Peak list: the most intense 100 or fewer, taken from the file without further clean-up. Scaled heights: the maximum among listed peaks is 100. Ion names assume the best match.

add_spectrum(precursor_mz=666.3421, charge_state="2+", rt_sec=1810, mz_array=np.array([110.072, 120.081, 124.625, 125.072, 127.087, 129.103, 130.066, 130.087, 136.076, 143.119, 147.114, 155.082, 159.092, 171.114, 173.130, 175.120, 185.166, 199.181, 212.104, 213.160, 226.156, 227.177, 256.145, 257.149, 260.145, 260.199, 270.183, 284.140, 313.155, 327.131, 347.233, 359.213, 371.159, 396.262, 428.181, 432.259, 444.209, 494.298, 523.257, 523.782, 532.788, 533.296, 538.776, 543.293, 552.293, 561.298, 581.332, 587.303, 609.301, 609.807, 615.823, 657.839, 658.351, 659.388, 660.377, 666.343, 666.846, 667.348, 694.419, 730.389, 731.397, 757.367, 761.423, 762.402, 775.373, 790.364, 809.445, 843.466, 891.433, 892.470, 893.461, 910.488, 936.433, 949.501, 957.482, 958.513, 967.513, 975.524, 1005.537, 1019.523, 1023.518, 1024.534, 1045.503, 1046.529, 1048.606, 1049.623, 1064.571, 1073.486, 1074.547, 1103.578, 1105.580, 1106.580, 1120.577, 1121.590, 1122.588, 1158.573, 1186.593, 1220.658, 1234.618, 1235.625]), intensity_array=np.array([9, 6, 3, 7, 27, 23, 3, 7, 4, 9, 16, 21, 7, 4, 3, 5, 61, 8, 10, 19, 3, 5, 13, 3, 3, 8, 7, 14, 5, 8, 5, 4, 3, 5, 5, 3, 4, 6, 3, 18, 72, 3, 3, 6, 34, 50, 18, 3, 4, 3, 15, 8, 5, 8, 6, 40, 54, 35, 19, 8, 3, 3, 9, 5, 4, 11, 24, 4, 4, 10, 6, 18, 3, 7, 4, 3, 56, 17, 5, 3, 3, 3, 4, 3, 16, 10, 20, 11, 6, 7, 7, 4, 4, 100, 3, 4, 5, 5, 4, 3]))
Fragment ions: 175.120 y1+ | 432.259 y3+ | 660.377 y5+ | 761.423 y6+ | 892.470 y7+ | 1005.537 y8+ | 1120.577 y9+ | 1234.618 y10+ | 212.104 b2+ | 327.131 b3+ | 609.301 y10-NH3++ | 666.343 p++ | 609.807 y10-NH3++ isotope | 666.846 p++ isotope | 667.348 p++ 2nd isotope | 1235.625 y10+ isotope
Call: PNDLMTLDKER
Probability: 85%
Modified residues: none; Chemical formula: C55H94N16O20S; Calculated monoisotopic mass: 1330.6551 Da; Precursor mass error: +10.9 ppm; Explained intensity: 17%; Species: Acididesulfobacillus acetoxydans; Termini: one end was not made by the enzyme

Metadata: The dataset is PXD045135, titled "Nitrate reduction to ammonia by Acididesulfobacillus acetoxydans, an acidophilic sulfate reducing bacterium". Material from Acididesulfobacillus acetoxydans was analysed. Sample conditions: strain: DSM 29876; material: cells; medium: anoxic basal medium with glycerol and yeast extract; time: mid-exponential phase; treatment: sulfate as electron acceptor (20 mM sulfate). Digestion protease: trypsin. Acquisition: HCD on Orbitrap Exploris 480.